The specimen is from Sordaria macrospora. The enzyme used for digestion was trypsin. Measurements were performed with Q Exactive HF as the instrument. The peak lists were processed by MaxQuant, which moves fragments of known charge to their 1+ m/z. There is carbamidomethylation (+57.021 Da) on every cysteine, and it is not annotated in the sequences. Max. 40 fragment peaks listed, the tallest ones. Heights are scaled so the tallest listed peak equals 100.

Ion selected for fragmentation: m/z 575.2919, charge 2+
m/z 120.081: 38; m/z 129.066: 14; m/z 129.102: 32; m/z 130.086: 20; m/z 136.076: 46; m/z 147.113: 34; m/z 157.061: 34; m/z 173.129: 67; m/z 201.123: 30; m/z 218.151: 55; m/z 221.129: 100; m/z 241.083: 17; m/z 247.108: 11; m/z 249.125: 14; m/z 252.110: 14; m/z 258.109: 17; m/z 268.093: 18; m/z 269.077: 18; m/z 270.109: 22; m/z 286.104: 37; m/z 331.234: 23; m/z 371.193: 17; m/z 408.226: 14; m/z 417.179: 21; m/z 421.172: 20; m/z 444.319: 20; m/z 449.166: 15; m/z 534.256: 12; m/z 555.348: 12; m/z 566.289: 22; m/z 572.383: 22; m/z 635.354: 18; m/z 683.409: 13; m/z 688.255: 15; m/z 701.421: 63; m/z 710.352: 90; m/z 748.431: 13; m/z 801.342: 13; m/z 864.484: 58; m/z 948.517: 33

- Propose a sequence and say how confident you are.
  [+27.9949]-QEYEQLIAK (90%)

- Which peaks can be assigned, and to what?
  147.113 is y1, 218.151 is y2, 331.234 is y3, 444.319 is y4, 572.383 is y5, 701.421 is y6, 864.484 is y7, 157.061 is b1, 286.104 is b2, 449.166 is b3, 129.102 is y1-H2O, 130.086 is y1-NH3, 201.123 is y2-NH3, 555.348 is y5-NH3, 683.409 is y6-H2O, 268.093 is b2-H2O, 269.077 is b2-NH3, 688.255 is b5-H2O, 801.342 is b6-H2O, 129.066 is a1, 258.109 is a2, 421.172 is a3, 566.289 is parent-H2O(2+), 371.193 is internal EQL, 534.256 is internal YEQL, 136.076 is imm. Y